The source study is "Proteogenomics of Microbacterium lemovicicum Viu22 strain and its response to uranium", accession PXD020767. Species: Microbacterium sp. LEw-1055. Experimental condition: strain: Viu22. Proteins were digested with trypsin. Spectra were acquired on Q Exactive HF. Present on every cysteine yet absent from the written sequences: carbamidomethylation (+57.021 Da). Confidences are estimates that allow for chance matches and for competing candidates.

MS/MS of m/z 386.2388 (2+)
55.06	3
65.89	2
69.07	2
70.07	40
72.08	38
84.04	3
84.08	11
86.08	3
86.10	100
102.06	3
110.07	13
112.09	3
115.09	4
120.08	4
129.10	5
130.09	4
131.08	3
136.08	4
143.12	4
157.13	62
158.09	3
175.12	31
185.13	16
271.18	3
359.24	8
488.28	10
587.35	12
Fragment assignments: y1 +R = 175.12; y3 +AI = 359.24; y4 +E = 488.28; y5 +V = 587.35; b2 +AI = 185.13; y1-17 = 158.09; y2-17 = 271.18; a2 = 157.13; immonium V = 72.08; immonium E-18 = 84.04; immonium L/I = 86.10; immonium E = 102.06; immonium R-17 = 112.09
Peptide call: AIVEAIR, good, 85%; ALVEALR, speculative, 10%
The sequence fits with Ile and with Leu.
Error: -2.6 ppm | Intensity explained: 74% | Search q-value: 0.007 | Precursor neutral mass: 770.463 Da | Order not shown by the fragments: A1-I2, A5-I6